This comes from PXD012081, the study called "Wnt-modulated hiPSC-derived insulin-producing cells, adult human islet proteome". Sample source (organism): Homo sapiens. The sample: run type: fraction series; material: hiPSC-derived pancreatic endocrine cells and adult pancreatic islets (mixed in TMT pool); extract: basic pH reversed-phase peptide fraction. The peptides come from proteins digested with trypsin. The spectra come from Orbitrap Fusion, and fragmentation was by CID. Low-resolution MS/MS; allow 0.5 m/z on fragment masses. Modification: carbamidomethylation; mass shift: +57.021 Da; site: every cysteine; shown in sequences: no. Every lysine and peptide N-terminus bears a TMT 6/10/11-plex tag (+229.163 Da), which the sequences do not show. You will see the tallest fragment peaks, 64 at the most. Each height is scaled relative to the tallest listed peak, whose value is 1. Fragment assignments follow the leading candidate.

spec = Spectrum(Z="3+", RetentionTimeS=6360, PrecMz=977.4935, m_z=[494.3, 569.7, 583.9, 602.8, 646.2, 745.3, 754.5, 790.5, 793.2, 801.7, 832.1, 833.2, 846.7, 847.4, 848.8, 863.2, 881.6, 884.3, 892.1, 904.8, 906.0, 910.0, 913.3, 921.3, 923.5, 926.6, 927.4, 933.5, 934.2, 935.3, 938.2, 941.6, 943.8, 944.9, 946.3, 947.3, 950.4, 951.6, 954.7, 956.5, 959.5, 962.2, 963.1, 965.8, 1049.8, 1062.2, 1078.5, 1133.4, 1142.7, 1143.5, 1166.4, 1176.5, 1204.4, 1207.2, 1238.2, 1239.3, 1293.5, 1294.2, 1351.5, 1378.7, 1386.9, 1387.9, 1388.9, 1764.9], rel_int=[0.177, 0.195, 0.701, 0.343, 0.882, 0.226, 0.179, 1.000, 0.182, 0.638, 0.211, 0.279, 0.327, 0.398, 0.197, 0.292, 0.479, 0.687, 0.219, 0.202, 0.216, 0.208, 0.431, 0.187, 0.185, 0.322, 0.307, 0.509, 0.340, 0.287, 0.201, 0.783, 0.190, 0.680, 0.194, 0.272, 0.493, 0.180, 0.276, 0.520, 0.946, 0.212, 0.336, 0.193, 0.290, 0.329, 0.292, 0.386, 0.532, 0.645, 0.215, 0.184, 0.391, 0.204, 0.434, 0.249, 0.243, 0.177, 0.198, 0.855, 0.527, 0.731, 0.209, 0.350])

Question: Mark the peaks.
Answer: [(790.5, "b10(2+)"), (646.2, "y5"), (1378.7, "b20(2+)"), (583.9, "b6(2+)"), (1143.5, "b16(2+)"), (1238.2, "y10"), (847.4, "b11(2+)"), (1764.9, "y15"), (1078.5, "y9"), (1049.8, "b14(2+)"), (947.3, "y16(2+)"), (1239.3, "y10+i"), (1293.5, "y20(2+)"), (1166.4, "b6"), (962.2, "y8-17"), (832.1, "y7"), (1351.5, "y11"), (1176.5, "y18(2+)")]

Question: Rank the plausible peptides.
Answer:
#1 DAYTKEPTTNICVFADEQVDR - 99%

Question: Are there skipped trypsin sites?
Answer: The number of missed sites is 1: after K5.

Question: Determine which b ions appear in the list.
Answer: b6, b10, b11, b14, b16 and b20.

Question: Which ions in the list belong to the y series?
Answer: y5, y7, y9, y10, y11, y15, y16, y18 and y20.